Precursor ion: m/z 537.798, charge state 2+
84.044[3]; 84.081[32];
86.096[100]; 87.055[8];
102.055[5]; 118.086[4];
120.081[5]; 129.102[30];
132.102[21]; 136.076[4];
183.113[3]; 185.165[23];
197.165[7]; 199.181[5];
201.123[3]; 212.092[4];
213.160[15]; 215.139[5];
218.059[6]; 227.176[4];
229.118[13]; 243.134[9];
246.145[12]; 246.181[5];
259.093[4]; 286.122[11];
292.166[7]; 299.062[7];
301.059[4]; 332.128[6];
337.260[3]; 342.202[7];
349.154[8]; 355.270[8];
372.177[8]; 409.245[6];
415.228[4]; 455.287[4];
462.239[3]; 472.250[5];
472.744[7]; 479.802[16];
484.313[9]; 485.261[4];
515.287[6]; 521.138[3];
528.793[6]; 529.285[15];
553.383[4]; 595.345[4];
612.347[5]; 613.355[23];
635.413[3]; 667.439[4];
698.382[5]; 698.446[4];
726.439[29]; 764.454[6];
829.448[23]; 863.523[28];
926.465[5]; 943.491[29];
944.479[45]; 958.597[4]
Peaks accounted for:
132.10: y1+
246.15: y2+
349.15: y3+
462.24: y4+
355.27: b3+
484.31: b4+
613.36: b5+
726.44: b6+
829.45: b7+
415.23: b7++
943.49: b8+
472.25: b8++
229.12: y2-NH3+
332.13: y3-NH3+
337.26: b3-H2O+
595.35: b5-H2O+
926.47: b8-NH3+
698.45: a6+
528.79: p-H2O++
529.29: p-NH3++
199.18: int LL-CO
215.14: int LE-CO
218.06: int CN
227.18: int LL
243.13: int LE
259.09: int EE
372.18: int LEE
485.26: int LLEE
84.04: E-H2O immonium
84.08: K-NH3 immonium
86.10: L/I immonium
87.06: N immonium
102.06: E immonium
Top hit: KLLEEICNL, 0.99
Chemical formula: C47H83N11O15S
Protein: E3 ubiquitin-protein ligase HUWE1 (HUWE1, Q7Z6Z7)
Residues: 683-691
Species: Homo sapiens
Precursor neutral mass: 1073.581 Da
Looks chimeric with: VIVELIYKV, charge 2, m/z 538.34; its peaks: y1+ 118.09, b2+ 213.16, y2+ 246.18, y3+ 409.25, y5+ 635.41, b6+ 667.44, y6+ 764.45, y7+ 863.52, b8+ 958.60

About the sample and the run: Organism of origin: Homo sapiens. Sample details: run type: fraction series; strain: SK-N-MC expressing HLA-A*02:01; material: cells; health: Ewing sarcoma; treatment: interferon gamma; dose: 100 IU/mL; time: 24 h; extract: HLA class I peptides (bb7.2 immunoprecipitation); fraction: 10. Which protease was used? None; the peptides were measured undigested. Peptides were fragmented with HCD and the spectra were recorded on Orbitrap Fusion.